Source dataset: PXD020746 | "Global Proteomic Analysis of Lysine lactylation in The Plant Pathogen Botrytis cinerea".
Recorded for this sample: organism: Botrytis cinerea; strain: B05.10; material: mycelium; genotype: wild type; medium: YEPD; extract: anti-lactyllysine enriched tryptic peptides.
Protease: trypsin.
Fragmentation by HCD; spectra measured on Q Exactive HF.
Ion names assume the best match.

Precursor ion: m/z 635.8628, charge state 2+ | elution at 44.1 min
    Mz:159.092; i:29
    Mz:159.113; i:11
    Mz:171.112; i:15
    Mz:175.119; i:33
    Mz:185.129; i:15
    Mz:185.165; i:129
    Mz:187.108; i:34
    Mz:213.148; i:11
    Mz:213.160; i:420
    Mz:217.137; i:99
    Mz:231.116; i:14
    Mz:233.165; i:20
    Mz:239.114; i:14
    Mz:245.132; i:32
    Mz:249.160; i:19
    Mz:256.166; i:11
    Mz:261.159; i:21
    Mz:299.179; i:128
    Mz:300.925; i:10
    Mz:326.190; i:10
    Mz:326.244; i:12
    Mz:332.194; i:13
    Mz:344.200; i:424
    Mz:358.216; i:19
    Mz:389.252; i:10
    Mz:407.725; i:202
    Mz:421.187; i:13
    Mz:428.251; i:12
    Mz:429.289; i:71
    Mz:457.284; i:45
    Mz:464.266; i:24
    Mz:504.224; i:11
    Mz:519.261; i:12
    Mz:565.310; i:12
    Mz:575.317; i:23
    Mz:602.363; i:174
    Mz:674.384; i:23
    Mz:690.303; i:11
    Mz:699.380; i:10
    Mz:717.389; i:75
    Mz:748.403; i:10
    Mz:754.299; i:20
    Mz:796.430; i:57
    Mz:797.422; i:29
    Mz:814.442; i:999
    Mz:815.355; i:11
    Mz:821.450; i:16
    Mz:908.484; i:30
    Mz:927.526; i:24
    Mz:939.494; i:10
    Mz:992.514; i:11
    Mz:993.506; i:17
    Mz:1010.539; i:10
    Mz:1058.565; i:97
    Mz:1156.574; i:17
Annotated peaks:
- 175.119: y1 +R
- 389.252: y2 +K(+86.04)
- 602.363: y5 +GGV
- 717.389: y6 +D
- 814.442: y7 +P
- 407.725: y7^2+
- 927.526: y8 +I
- 464.266: y8^2+
- 1058.565: y9 +M
- 213.160: b2 +LV
- 344.200: b3 +M
- 457.284: b4 +I
- 699.380: y6-18
- 796.430: y7-18
- 797.422: y7-17
- 326.190: b3-18
- 185.165: a2
- 429.289: a4
- 217.137: int. MI-28
- 231.116: int. VM
- 245.132: int. MI
- 428.251: int. GGVK(+86.04)
Interpretation: LVMIPDGGVK(+86.04)R (90%)
Molecular formula: C56H99N15O16S
Theoretical neutral mass: 1269.7115 Da
Error: -0.4 ppm
Bond coverage: 7 of 10
Precursor neutral mass: 1269.711 Da